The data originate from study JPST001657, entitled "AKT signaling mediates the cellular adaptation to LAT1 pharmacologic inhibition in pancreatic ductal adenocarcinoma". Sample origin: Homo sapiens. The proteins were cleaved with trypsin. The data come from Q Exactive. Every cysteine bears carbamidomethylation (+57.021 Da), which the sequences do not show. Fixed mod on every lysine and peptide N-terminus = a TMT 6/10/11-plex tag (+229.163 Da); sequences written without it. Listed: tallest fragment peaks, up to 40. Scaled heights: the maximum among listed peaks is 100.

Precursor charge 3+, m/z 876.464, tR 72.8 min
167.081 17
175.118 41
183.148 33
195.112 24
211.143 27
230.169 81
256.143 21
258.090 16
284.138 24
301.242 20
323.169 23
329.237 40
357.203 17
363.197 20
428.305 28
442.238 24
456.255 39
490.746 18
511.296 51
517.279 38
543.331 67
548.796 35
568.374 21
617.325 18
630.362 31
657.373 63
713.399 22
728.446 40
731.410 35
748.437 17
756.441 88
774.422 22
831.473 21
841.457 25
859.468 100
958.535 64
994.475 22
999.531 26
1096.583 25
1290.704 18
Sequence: EGTLTQVPLAPPPPGAPPS(+79.97)PAPAR
Certainty: 0.90
PTMs: phosphorylation on S19 | Elemental formula: C113[13C]4H189N29[15N]O36P | Monoisotopic mass: 2626.3723 Da | Backbone bonds with an ion: 7 of 23 | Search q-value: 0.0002 | Protein match: Protein PRRC2A (PRRC2A, P48634) | Position in protein: 1129-1152 | Observed mass: 2626.370 Da
Peak assignments:
859.468,b6
230.169,intact tag
958.535,b7
511.296,y5
175.118,y1
517.279,b3
548.796,y12-98^2
731.410,b5
630.362,b4
999.531,y11-98
841.457,b6-18
1096.583,y12-98
323.169,int(PPGA)
713.399,b5-18
774.422,y8-98
831.473,a6